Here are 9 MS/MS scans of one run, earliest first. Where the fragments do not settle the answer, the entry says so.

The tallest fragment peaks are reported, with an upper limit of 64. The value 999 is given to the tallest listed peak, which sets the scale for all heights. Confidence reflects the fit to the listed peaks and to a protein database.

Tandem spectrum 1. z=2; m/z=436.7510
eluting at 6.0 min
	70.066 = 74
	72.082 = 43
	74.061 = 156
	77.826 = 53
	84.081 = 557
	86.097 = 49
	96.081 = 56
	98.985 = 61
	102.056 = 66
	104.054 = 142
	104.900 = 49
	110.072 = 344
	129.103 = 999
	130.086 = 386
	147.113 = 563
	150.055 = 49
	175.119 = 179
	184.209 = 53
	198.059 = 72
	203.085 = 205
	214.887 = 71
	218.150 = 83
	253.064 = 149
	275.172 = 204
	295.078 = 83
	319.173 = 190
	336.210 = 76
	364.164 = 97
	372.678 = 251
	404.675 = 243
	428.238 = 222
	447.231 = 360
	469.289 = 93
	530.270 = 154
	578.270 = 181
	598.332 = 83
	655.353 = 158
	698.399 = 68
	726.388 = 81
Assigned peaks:
| m/z | ion |
|---|---|
| 147.113 | y1 |
| 218.150 | y2 |
| 275.172 | y3 |
| 469.289 | b4 |
| 598.332 | b5 |
| 655.353 | b6 |
| 726.388 | b7 |
| 129.103 | y1-H2O |
| 130.086 | y1-NH3 |
| 319.173 | b6-H2O++ |
| 698.399 | a7 |
| 428.238 | precursor-NH3++ |
| 84.081 | K-NH3 immonium |
| 86.097 | L/I immonium |
| 102.056 | E immonium |
Suggested sequence: RLAQEGAK
Assignment confidence: 75%
Could also be: none in contention

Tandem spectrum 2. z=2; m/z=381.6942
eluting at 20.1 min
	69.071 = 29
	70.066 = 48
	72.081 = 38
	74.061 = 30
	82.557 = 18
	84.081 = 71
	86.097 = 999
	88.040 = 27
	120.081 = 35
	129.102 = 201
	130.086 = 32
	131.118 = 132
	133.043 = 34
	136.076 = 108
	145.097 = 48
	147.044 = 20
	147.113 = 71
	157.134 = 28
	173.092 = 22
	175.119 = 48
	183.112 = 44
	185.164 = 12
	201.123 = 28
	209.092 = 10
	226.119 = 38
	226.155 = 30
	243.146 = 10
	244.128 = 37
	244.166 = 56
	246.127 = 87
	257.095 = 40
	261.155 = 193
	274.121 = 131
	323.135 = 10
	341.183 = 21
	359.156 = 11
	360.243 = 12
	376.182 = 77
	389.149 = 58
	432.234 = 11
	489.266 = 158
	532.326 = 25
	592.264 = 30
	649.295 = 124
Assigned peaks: no assignments
Suggested sequence: not identified

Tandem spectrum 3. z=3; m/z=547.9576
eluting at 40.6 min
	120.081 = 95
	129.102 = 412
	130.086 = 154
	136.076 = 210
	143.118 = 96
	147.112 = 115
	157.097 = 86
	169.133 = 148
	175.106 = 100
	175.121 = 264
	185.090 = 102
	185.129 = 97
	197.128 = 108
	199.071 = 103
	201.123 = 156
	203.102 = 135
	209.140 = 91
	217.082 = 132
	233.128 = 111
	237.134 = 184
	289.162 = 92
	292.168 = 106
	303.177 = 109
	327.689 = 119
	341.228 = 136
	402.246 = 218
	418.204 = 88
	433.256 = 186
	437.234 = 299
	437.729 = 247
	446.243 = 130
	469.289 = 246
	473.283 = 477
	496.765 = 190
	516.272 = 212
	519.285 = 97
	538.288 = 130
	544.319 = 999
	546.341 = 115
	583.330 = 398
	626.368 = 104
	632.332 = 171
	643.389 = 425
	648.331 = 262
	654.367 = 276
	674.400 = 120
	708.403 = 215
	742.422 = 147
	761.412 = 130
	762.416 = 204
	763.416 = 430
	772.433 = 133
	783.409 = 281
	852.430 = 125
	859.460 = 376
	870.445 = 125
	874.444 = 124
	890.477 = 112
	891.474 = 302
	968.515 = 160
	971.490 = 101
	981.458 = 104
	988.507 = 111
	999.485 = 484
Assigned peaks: no assignments
Suggested sequence: unidentified

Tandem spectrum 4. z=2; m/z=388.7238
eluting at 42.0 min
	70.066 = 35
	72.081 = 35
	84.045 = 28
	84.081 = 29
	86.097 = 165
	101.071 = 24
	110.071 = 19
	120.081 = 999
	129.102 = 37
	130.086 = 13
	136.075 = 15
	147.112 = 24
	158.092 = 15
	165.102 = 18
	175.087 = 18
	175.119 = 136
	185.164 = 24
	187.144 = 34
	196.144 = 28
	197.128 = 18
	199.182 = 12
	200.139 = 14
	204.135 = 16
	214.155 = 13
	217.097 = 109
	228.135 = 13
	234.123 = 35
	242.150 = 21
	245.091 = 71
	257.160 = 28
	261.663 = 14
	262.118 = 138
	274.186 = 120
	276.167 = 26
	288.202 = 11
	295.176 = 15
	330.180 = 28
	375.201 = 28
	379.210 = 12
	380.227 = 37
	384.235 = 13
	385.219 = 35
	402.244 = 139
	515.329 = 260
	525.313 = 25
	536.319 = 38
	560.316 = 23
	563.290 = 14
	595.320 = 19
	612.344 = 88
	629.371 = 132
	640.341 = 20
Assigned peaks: no assignments
Suggested sequence: no reliable match

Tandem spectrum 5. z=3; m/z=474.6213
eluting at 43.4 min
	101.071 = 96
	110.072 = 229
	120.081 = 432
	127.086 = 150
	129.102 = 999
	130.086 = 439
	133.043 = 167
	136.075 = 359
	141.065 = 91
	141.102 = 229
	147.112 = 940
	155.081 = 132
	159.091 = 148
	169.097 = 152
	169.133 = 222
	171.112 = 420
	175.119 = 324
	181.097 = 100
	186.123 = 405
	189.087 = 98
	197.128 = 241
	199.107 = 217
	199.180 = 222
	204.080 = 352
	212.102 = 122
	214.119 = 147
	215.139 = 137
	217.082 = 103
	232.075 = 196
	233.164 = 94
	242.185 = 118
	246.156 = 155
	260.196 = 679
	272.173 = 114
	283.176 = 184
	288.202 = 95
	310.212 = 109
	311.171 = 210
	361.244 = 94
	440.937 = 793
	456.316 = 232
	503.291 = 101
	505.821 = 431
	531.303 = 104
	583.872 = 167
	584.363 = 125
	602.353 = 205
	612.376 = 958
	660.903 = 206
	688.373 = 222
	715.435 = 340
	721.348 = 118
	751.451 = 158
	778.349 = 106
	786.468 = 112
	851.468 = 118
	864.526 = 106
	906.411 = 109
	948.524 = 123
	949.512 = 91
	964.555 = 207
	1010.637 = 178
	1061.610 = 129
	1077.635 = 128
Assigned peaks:
| m/z | ion |
|---|---|
| 147.112 | y1 |
| 260.196 | y2 |
| 1010.637 | y9 |
| 505.821 | y9++ |
| 583.872 | y11++ |
| 612.376 | y12++ |
| 660.903 | y13++ |
| 440.937 | y13+++ |
| 199.107 | b2 |
| 129.102 | y1-H2O |
| 130.086 | y1-NH3 |
| 242.185 | y2-H2O |
| 181.097 | b2-H2O |
| 171.112 | a2 |
| 212.102 | PGG internal |
| 214.119 | GGV internal |
| 311.171 | PGGV internal |
Suggested sequence: TPGGVPSRPSLIIK
Assignment confidence: 90%
Could also be: none in contention
Mods: none | Formula: C64H112N18O18 | Calculated mass: 1420.8402 Da | Cleavages seen: 6 of 13 | Order not shown by the fragments: G4-V5, P6-I12

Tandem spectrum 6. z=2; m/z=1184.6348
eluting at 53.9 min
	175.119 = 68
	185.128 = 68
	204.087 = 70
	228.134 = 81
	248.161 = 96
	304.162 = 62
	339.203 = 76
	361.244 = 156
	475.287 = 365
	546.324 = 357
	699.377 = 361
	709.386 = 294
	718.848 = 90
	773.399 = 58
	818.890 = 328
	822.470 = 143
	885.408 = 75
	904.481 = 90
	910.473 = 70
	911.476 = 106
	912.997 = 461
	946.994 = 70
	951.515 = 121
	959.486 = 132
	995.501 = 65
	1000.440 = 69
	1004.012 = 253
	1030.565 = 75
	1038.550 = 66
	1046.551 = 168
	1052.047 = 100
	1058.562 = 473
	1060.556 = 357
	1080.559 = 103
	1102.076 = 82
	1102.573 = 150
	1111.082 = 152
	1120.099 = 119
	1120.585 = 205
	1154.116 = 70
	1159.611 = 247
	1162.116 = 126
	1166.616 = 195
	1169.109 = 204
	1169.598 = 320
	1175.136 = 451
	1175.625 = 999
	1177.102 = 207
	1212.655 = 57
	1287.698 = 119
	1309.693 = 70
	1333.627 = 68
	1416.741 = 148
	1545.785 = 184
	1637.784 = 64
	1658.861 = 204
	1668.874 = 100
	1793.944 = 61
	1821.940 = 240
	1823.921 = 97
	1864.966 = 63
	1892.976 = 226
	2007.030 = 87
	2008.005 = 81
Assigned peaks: no assignments
Suggested sequence: no peptide assigned
A peptide near this m/z would explain some peaks: AITAADRPYVTKEELYANLTK, charge 2, m/z 1184.13; its peaks: b2 185.128, y2 248.161, y3 361.244, y4 475.287, y5 546.324, b7 699.377, y6 709.386, y7 822.470, y8 951.515, b10 1058.562, y9 1080.559, b11 1159.611, b12 1287.698, y11 1309.693, b13 1416.741, b14 1545.785, y14 1668.874, b16 1821.940, b17 1892.976, b18 2007.030

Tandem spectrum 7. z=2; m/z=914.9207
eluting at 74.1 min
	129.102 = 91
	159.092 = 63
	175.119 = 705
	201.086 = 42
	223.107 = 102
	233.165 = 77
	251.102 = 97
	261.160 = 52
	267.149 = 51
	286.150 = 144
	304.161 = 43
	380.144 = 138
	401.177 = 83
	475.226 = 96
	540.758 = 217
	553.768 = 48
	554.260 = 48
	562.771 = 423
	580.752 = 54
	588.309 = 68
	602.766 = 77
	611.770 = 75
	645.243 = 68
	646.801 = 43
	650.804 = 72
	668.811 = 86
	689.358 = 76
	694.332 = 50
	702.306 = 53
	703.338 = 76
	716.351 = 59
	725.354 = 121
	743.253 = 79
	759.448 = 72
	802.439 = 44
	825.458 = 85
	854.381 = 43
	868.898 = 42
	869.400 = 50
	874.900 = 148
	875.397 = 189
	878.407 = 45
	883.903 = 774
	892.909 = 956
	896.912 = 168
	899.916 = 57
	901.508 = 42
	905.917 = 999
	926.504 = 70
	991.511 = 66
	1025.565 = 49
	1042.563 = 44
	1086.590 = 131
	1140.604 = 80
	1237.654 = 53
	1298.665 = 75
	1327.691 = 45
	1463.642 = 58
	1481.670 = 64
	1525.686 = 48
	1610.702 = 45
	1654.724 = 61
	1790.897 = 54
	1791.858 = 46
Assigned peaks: no assignments
Suggested sequence: no peptide assigned

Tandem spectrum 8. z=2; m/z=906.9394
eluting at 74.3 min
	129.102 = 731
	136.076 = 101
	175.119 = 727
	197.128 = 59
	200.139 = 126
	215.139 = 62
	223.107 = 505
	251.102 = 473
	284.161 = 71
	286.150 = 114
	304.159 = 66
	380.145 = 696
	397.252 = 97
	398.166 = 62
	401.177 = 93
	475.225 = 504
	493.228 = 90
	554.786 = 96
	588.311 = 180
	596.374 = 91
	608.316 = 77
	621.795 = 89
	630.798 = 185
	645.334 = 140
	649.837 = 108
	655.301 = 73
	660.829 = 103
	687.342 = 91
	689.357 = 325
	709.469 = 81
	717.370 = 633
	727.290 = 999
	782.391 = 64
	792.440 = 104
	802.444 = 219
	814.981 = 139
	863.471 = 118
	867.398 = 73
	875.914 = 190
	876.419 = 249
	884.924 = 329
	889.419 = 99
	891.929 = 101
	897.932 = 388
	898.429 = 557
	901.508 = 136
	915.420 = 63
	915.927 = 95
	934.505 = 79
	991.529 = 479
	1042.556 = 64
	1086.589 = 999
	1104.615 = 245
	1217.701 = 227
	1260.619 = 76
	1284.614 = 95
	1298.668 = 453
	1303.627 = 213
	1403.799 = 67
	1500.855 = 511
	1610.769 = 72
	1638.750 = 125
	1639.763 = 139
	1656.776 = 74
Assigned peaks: no assignments
Suggested sequence: unassigned

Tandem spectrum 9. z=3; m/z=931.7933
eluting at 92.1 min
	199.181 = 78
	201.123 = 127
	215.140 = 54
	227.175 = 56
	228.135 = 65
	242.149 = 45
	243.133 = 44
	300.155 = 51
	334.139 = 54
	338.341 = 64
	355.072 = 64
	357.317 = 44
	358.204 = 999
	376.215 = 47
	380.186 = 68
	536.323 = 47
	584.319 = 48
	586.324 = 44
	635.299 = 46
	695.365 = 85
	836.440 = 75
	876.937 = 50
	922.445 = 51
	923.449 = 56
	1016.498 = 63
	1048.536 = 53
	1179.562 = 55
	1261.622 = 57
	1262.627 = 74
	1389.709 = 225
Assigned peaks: no assignments
Suggested sequence: unassigned

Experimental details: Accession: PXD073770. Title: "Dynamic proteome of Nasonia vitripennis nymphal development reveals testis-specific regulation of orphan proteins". Sample from Nasonia vitripennis. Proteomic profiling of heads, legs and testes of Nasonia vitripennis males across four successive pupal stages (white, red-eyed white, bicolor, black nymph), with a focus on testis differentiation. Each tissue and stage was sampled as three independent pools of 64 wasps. The protease here was trypsin. Instrument of acquisition: Q Exactive HF.